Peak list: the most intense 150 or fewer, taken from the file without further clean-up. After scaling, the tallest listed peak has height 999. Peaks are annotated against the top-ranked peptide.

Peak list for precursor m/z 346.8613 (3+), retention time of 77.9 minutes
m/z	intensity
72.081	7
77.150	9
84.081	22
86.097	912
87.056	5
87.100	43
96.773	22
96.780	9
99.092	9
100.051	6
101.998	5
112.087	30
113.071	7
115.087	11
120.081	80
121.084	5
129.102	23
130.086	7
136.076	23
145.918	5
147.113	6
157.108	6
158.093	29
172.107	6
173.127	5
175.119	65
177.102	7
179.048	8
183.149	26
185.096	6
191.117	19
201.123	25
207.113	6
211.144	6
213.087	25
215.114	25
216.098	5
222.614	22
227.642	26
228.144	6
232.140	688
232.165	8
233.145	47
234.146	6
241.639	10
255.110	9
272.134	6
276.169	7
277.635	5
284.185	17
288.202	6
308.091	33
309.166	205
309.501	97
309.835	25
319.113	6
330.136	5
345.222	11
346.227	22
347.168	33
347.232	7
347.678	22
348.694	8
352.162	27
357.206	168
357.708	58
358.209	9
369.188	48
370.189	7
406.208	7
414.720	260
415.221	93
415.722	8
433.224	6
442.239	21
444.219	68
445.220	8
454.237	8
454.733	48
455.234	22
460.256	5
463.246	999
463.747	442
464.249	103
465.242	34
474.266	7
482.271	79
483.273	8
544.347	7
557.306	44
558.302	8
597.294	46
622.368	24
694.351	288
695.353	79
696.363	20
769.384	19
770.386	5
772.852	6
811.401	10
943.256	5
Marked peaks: y1 +R = 175.119, y2 +G = 232.140, y4 +PD = 444.219, y4^2+ = 222.614, y5 +L = 557.306, y6^2+ +R = 357.206, y7^2+ +D = 414.720, y8^2+ +P = 463.246, y8^3+ = 309.166, b2 +IP = 211.144, b4 +DR = 482.271, b4^2+ = 241.639, y1-18 = 157.108, y1-17 = 158.093, y2-17 = 215.114, y6-17^2+ = 348.694, y7-17 = 811.401, y7-17^2+ = 406.208, y8-18^2+ = 454.237, y8-17^2+ = 454.733, b4-17 = 465.242, a2 = 183.149, int PD-28 = 185.096, int PD = 213.087, int DR = 272.134, int PDR = 369.188, int PDRLPD = 694.351, imm. L/I = 86.097, imm. R-17 = 112.087, imm. L/I M+1 = 87.100, y2 M+1 = 233.145, y2 M+2 = 234.146, y8^3+ M+1 = 309.501, y8^3+ M+2 = 309.835, y6^2+ M+1 = 357.708, y6^2+ M+2 = 358.209, int PDR M+1 = 370.189, y7^2+ M+1 = 415.221, y7^2+ M+2 = 415.722, y4 M+1 = 445.220, y8-17^2+ M+1 = 455.234, y8^2+ M+1 = 463.747, y8^2+ M+2 = 464.249, b4 M+1 = 483.273, y5 M+1 = 558.302, int PDRLPD M+1 = 695.353, int PDRLPD M+2 = 696.363
Possible peptides:
1. IPDRLPDGR (50%)
2. LPDRLPDGR (50%)
Measured neutral mass: 1037.562 Da

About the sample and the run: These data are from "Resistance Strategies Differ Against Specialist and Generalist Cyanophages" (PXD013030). Sample details: organism: Synechococcus; treatment: cyanophage infection. Proteolysis: trypsin. Spectra from Q Exactive, fragmentation method HCD.